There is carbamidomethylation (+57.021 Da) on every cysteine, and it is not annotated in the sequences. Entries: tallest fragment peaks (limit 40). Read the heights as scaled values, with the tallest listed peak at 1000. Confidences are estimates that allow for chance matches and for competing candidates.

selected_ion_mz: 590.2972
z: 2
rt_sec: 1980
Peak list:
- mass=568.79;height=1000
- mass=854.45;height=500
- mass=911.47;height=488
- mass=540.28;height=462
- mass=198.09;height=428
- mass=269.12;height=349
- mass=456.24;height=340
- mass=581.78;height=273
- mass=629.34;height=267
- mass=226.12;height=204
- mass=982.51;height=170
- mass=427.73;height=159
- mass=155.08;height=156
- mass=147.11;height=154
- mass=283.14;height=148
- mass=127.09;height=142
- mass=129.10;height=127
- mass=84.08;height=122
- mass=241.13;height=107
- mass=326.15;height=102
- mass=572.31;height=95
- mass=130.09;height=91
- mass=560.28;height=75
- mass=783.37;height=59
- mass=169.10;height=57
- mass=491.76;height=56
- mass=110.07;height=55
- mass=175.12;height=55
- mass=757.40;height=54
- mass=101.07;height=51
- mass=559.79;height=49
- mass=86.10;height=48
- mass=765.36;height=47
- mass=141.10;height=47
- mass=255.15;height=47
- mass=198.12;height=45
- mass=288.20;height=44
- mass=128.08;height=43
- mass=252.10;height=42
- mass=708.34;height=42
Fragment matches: y1 = 147.11, y5 = 572.31, y6 = 629.34, y7 = 757.40, y8 = 854.45, y8++ = 427.73, y9 = 911.47, y9++ = 456.24, y10 = 982.51, y10++ = 491.76, y11++ = 540.28, b2 = 198.09, b3 = 269.12, b4 = 326.15, y1-H2O = 129.10, y1-NH3 = 130.09, a3 = 241.13, p-NH3++ = 581.78, int. GP-CO = 127.09, int. PA-CO = 141.10, int. GP = 155.08, int. PA = 169.10, int. PQ = 226.12, int. GPQ = 283.14, imm K-NH3 = 84.08, imm Q = 101.07
Shortlist: {"[Carbamyl]-GPAGPQGPRGDK": "very high"}
Modified residues: carbamylation on the N-terminus; Formula: C48H78N18O17; Precursor mass error: +0.5 ppm

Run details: The sample originates from Homo sapiens. Sample details: material: high-grade serous ovarian tumour tissue; clinical group: high-grade serous ovarian cancer. Protease for the digest: trypsin. The fragments were produced by HCD.